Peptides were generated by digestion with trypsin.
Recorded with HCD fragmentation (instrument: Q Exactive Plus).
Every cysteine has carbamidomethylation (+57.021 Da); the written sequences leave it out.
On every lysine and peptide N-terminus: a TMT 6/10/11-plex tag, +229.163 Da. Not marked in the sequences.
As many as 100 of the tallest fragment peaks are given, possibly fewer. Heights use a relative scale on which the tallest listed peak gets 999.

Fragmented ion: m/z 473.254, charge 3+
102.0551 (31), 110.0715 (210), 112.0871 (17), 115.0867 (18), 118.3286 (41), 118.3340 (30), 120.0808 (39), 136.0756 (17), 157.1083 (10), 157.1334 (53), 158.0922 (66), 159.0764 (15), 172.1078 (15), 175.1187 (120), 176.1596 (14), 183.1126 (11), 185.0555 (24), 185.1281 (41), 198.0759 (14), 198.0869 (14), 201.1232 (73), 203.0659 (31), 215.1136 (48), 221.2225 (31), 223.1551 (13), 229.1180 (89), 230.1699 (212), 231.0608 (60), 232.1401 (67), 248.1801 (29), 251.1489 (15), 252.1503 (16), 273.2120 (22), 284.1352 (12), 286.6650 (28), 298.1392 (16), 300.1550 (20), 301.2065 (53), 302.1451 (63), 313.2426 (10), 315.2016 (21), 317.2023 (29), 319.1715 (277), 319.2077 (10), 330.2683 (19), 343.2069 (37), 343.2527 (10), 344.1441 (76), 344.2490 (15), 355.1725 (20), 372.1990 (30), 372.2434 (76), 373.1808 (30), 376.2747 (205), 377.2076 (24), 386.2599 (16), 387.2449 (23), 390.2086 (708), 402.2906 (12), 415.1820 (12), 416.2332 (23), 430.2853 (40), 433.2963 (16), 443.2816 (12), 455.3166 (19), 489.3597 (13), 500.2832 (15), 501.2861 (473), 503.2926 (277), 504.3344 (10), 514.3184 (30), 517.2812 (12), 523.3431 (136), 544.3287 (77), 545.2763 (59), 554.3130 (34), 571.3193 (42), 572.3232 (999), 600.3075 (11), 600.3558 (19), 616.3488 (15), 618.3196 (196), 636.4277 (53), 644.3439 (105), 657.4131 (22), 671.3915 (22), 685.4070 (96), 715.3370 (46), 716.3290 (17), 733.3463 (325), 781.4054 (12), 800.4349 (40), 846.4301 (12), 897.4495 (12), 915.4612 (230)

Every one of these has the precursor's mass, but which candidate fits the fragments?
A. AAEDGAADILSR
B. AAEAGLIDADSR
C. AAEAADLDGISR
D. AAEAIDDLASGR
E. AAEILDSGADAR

D fits best. b and y ions that find a matching peak: 4 for A, 6 for B, 6 for C, 16 for D and 4 for E.

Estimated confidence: 99%
Annotation: {"572.3232": "b4+", "390.2086": "y4+", "501.2861": "b3+", "733.3463": "y7+", "319.1715": "y3+", "503.2926": "y5+", "915.4612": "b7+", "230.1699": "intact tag", "618.3196": "y6+", "175.1187": "y1+", "685.4070": "b5+", "229.1180": "internal ID", "544.3287": "a4+", "372.2434": "b2+", "344.1441": "internal IDD", "201.1232": "internal ID-CO", "232.1401": "y2+", "158.0922": "y1-NH3+", "302.1451": "y3-NH3+", "231.0608": "internal DD", "301.2065": "b1+", "157.1334": "internal AI-CO", "215.1136": "y2-NH3+", "715.3370": "y7-H2O+", "185.1281": "internal AI", "800.4349": "b6+", "554.3130": "b4-H2O+", "203.0659": "internal DD-CO", "102.0551": "E immonium", "372.1990": "y4-H2O+", "373.1808": "y4-NH3+", "273.2120": "a1+", "657.4131": "a5+", "300.1550": "internal AID", "112.0871": "R-NH3 immonium", "252.1503": "y5++", "159.0764": "internal AS", "344.2490": "a2+", "897.4495": "b7-H2O+", "415.1820": "internal AIDD", "846.4301": "y8+", "600.3075": "y6-H2O+", "157.1083": "y1-H2O+"}